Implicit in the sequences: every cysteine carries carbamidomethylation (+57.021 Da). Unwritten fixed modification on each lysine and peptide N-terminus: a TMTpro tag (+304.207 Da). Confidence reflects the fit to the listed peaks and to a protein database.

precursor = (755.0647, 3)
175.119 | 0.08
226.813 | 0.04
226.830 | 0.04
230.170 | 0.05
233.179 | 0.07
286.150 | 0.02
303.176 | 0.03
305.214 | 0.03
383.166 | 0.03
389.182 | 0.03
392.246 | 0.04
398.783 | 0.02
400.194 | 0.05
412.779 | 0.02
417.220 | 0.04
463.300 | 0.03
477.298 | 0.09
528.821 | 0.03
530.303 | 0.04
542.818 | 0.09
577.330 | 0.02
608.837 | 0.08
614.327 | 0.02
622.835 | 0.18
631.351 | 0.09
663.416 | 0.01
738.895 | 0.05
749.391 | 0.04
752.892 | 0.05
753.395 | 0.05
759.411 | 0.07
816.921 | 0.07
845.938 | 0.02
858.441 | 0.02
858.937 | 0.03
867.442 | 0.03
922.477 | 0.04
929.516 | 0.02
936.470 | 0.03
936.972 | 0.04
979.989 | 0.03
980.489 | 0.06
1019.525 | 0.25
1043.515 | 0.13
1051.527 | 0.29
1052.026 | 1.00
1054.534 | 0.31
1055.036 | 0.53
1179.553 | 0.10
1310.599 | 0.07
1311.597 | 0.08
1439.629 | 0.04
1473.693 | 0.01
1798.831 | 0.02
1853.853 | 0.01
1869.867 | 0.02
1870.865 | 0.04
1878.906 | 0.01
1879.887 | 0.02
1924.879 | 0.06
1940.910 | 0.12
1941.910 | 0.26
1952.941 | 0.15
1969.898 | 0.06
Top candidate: SKEMCPYQTLNQR
P(correct): 99%
Chemical formula: C84[13C]14H161N23[15N]4O29S2; Mass error: -1.0 ppm; Cleavages seen: 12 of 12; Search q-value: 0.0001; Precursor neutral mass: 2262.172 Da; Stretches of unproven order: none
Peak identities:
  1019.525 y_8
  622.835 b_5²⁺
  1179.553 y_9
  631.351 y_5
  542.818 b_4²⁺
  477.298 b_3²⁺
  1311.597 y_10 M+1
  175.119 y_1
  759.411 y_6
  1310.599 y_10
  816.921 b_8²⁺
  753.395 b_7²⁺ M+1
  752.892 b_7²⁺
  400.194 y_3-NH3
  417.220 y_3
  530.303 y_4
  1439.629 y_11
  392.246 b_1
  922.477 y_7
  749.391 p-NH3³⁺
  936.972 y_12²⁺ M+1
  867.442 b_9²⁺
  858.937 b_9-NH3²⁺
  389.182 int(PYQ)
  303.176 y_2
  305.214 tag ion
  936.470 y_12²⁺
  286.150 y_2-NH3
  858.441 b_9-H2O²⁺
  412.779 b_2²⁺
  614.327 y_5-NH3

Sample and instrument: Protease used: trypsin. Measured on Orbitrap Fusion Lumos.